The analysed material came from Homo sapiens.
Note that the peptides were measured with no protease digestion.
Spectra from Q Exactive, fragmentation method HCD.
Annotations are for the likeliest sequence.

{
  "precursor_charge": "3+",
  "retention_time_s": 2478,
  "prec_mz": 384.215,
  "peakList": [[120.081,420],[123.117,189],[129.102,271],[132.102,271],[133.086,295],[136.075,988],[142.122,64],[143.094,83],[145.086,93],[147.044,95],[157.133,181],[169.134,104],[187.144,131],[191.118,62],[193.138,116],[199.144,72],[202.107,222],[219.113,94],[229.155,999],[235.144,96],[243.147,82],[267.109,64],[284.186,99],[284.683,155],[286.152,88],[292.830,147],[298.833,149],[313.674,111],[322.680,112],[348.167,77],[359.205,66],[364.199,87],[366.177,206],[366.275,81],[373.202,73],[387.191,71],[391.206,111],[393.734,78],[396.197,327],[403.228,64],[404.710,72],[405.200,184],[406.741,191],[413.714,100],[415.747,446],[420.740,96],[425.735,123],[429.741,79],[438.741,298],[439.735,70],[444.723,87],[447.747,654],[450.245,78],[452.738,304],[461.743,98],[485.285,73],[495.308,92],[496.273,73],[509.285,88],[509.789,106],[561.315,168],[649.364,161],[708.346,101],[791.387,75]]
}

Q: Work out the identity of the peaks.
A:
132.102: y1 +L
229.155: y2 +P
286.152: b2 +ER
561.315: b4 +FK
708.346: b5 +M(ox)
405.200: b6 2+ +T
461.743: b7 2+ +I
791.387: b6-H2O
396.197: b6-H2O 2+
452.738: b7-H2O 2+
120.081: Imm-F

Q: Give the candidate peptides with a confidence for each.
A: ERFKM(ox)TIPL, 99%

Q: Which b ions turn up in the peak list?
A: b2, b4, b5, b6 and b7.

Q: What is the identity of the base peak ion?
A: Peak m/z 229.155 -> y2: the last 2 residues (PL), charge 1+.